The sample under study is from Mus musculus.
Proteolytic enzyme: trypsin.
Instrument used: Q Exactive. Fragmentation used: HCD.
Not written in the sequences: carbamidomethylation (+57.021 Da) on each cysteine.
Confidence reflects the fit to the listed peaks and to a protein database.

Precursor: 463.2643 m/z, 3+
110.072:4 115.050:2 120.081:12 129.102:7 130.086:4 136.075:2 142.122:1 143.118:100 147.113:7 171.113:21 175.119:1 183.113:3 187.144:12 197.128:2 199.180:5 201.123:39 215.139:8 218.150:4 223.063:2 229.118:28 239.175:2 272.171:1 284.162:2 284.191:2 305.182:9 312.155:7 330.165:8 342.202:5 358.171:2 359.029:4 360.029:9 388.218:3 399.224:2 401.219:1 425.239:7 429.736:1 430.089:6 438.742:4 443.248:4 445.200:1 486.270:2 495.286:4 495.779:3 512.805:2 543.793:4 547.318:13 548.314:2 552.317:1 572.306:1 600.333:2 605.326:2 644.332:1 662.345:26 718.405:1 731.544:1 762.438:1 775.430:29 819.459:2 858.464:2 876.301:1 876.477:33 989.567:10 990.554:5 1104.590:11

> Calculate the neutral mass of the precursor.
The calculation (m/z − 1.00728) × 3 returns 1386.771 Da.

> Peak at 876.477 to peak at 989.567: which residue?
Delta = 113.090; match: leucine or isoleucine (L/I) (residue mass 113.084).

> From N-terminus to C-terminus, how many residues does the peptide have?
Number of residues: 12.

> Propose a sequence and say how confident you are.
GLIDLTLDK(gg)SAK
Confidence in the match: 0.99
Next best: none found

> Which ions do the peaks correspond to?
- y1-H2O, 129.10
- y1-NH3, 130.09
- a2, 143.12
- y1, 147.11
- b2, 171.11
- LT-CO internal, 187.14
- LT-H2O internal, 197.13
- y2-NH3, 201.12
- LT internal, 215.14
- y2, 218.15
- ID internal, 229.12
- y3, 305.18
- DLT-H2O internal, 312.16
- DLT internal, 330.17
- LID internal, 342.20
- DK(gg) internal, 358.17
- y6^2+, 388.22
- b4, 399.22
- y7-H2O^2+, 429.74
- y7^2+, 438.74
- IDLT internal, 443.25
- DK(gg)S internal, 445.20
- y8^2+, 495.29
- y9-H2O^2+, 543.79
- y4, 547.32
- TLDK(gg) internal, 572.31
- y10-H2O^2+, 600.33
- y5-H2O, 644.33
- y5, 662.35
- y6, 775.43
- y7-H2O, 858.46
- y7, 876.48
- y8, 989.57
- y9, 1104.59

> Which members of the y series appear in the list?
y1, y2, y3, y4, y5, y6, y7, y8 and y9.

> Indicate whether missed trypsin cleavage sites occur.
No.